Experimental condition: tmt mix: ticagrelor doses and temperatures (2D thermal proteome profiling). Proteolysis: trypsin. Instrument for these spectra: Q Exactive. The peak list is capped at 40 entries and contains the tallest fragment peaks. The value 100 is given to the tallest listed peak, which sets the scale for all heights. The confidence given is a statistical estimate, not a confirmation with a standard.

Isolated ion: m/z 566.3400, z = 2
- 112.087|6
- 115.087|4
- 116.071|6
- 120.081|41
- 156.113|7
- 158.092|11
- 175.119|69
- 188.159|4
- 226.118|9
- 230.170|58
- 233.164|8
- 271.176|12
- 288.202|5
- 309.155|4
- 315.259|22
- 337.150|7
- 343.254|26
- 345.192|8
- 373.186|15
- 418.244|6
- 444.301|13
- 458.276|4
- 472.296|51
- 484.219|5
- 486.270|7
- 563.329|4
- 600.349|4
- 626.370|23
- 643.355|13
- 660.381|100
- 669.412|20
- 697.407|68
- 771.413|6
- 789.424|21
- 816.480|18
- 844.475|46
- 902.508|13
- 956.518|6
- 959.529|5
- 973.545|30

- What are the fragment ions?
  175.119: y1, 288.202: y2, 563.329: y5, 660.381: y6, 789.424: y7, 343.254: b1, 472.296: b2, 626.370: b4, 697.407: b5, 844.475: b6, 158.092: y1-NH3, 271.176: y2-NH3, 418.244: y3-NH3, 643.355: y6-NH3, 771.413: y7-H2O, 315.259: a1, 444.301: a2, 669.412: a5, 816.480: a6, 226.118: internal-PGA, 373.186: internal-PGAF, 486.270: internal-PGAFI, 112.087: R-NH3 immonium, 120.081: F immonium, 230.170: cleaved tag

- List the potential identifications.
  [+229.1629]-IEPGAFIR (prob. 0.99)

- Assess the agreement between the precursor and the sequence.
  Theoretical m/z = 566.3398, thus error = +0.3 ppm.

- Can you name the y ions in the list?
  y1, y2, y5, y6 and y7.

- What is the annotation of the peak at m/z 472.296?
  The ion b2 gives the peak at m/z 472.296; it corresponds to the first 2 residues (IE), charge 1+.

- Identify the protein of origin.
  2,3,4,5-tetrahydropyridine-2,6-dicarboxylate N-acetyltransferase (dapH, Q9EZ10), residues 95 to 102; it is shared, with other genes numbering 1.